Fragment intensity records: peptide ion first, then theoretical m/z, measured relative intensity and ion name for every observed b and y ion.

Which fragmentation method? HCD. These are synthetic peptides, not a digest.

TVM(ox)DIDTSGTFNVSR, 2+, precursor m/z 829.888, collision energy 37
{"mz": 175.12, "i": 17} [y1]|{"mz": 201.12, "i": 35} [b2]|{"mz": 262.15, "i": 19} [y2]|{"mz": 348.16, "i": 23} [b3]|
{"mz": 361.22, "i": 9} [y3]|{"mz": 463.19, "i": 20} [b4]|{"mz": 475.26, "i": 11} [y4]|{"mz": 576.27, "i": 3} [b5]|
{"mz": 622.33, "i": 13} [y5]|{"mz": 723.38, "i": 8} [y6]|{"mz": 780.40, "i": 37} [y7]|{"mz": 867.43, "i": 47} [y8]|
{"mz": 968.48, "i": 77} [y9]|{"mz": 1083.51, "i": 100} [y10]|{"mz": 1196.59, "i": 26} [y11]|{"mz": 1311.62, "i": 29} [y12]|
{"mz": 1458.65, "i": 2} [y13]

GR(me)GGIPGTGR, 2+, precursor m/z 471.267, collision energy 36
{"mz": 175.12, "i": 35} [y1]|{"mz": 228.15, "i": 6} [b2]|{"mz": 232.14, "i": 5} [y2]|{"mz": 244.13, "i": 9} [y5 2+]|
{"mz": 276.67, "i": 1} [b6 2+]|{"mz": 285.17, "i": 4} [b3]|{"mz": 305.18, "i": 2} [b7 2+]|{"mz": 333.19, "i": 2} [y3]|
{"mz": 342.19, "i": 5} [b4]|{"mz": 390.21, "i": 7} [y4]|{"mz": 442.76, "i": 4} [y9 2+]|{"mz": 455.27, "i": 63} [b5]|
{"mz": 487.26, "i": 100} [y5]|{"mz": 600.35, "i": 6} [y6]|{"mz": 609.35, "i": 28} [b7]|{"mz": 657.37, "i": 17} [y7]|
{"mz": 710.39, "i": 10} [b8]|{"mz": 714.39, "i": 83} [y8]|{"mz": 767.42, "i": 15} [b9]

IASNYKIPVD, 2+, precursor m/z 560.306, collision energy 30
{"mz": 134.04, "i": 20} [y1]|{"mz": 185.13, "i": 100} [b2]|{"mz": 233.11, "i": 8} [y2]|{"mz": 272.16, "i": 13} [b3]|
{"mz": 330.17, "i": 86} [y3]|{"mz": 386.20, "i": 5} [b4]|{"mz": 395.73, "i": 2} [b7 2+]|{"mz": 424.73, "i": 2} [y7 2+]|
{"mz": 443.25, "i": 15} [y4]|{"mz": 444.25, "i": 15} [b8 2+]|{"mz": 468.25, "i": 4} [y8 2+]|{"mz": 549.27, "i": 8} [b5]|
{"mz": 571.34, "i": 18} [y5]|{"mz": 677.36, "i": 55} [b6]|{"mz": 734.41, "i": 18} [y6]|{"mz": 790.45, "i": 39} [b7]|
{"mz": 848.45, "i": 8} [y7]|{"mz": 887.50, "i": 2} [b8]|{"mz": 935.48, "i": 29} [y8]|{"mz": 986.57, "i": 2} [b9]|
{"mz": 1006.52, "i": 15} [y9]

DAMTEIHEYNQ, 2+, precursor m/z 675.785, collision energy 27
{"mz": 147.08, "i": 100} [y1]|{"mz": 187.07, "i": 57} [b2]|{"mz": 261.12, "i": 52} [y2]|{"mz": 318.11, "i": 37} [b3]|
{"mz": 419.16, "i": 21} [b4]|{"mz": 424.18, "i": 6} [y3]|{"mz": 517.23, "i": 2} [y8 2+]|{"mz": 548.20, "i": 12} [b5]|
{"mz": 553.23, "i": 3} [y4]|{"mz": 582.75, "i": 13} [y9 2+]|{"mz": 602.75, "i": 7} [b10 2+]|{"mz": 661.29, "i": 5} [b6]|
{"mz": 690.28, "i": 36} [y5]|{"mz": 798.35, "i": 15} [b7]|{"mz": 803.37, "i": 30} [y6]|{"mz": 927.39, "i": 28} [b8]|
{"mz": 932.41, "i": 33} [y7]|{"mz": 1033.46, "i": 81} [y8]|{"mz": 1090.45, "i": 40} [b9]|{"mz": 1164.50, "i": 16} [y9]|
{"mz": 1204.49, "i": 34} [b10]

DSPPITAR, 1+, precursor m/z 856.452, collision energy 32
{"mz": 175.12, "i": 14} [y1]|{"mz": 246.16, "i": 2} [y2]|{"mz": 347.20, "i": 2} [y3]|{"mz": 397.17, "i": 5} [b4]|
{"mz": 557.34, "i": 2} [y5]|{"mz": 611.30, "i": 2} [b6]|{"mz": 654.39, "i": 12} [y6]|{"mz": 741.43, "i": 100} [y7]

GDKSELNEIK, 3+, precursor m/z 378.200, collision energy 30
{"mz": 147.11, "i": 100} [y1]|{"mz": 173.06, "i": 12} [b2]|{"mz": 260.20, "i": 91} [y2]|{"mz": 301.15, "i": 16} [b3]|
{"mz": 388.18, "i": 17} [b4]|{"mz": 389.24, "i": 17} [y3]|{"mz": 480.77, "i": 4} [y8 2+]|{"mz": 503.28, "i": 93} [y4]|
{"mz": 517.23, "i": 67} [b5]|{"mz": 616.37, "i": 21} [y5]|{"mz": 630.31, "i": 15} [b6]|{"mz": 832.44, "i": 13} [y7]